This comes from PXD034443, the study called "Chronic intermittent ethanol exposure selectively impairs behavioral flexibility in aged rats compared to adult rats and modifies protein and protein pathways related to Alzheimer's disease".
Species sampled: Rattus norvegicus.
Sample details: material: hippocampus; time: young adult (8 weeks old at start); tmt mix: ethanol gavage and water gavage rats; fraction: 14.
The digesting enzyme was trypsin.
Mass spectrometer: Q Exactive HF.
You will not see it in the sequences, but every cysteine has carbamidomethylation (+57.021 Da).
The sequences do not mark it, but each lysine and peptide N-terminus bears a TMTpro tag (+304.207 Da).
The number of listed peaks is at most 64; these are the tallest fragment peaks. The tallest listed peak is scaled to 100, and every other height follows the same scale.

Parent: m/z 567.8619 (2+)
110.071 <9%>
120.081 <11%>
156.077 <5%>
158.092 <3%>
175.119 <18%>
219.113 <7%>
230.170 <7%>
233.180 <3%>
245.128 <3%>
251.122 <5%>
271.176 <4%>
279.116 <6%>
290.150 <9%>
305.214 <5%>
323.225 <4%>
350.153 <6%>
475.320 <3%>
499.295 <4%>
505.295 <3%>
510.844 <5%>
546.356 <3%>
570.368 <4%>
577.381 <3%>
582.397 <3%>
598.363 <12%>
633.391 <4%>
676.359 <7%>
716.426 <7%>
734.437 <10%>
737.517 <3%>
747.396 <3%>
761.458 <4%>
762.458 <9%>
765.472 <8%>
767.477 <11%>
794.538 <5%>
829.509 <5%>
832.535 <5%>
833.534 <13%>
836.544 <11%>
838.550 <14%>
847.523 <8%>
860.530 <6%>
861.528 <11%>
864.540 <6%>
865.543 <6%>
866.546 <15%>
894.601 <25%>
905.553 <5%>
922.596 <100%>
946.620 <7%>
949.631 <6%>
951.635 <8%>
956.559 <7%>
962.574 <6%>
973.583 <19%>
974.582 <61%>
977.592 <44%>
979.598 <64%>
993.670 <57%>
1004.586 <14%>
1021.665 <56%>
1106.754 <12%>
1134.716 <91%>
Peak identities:
175.12  y1 +R
475.32  b2 +GL
546.36  b3 +A
633.39  b4 +S
734.44  b5 +T
847.52  b6 +L
158.09  y1-NH3
271.18  y2-NH3
716.43  b5-H2O
829.51  b6-H2O
1134.72  precursor
305.21  whole tag
Putative IDs: {"GLASTLLR": "85%"}
Calculated mass: 1133.7093 Da; Error: -0.0 ppm; Matched intensity: 18%; Backbone bonds with an ion: 6 of 7; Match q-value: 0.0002; Observed mass: 1133.709 Da; Residues the ladder does not order: G1-L2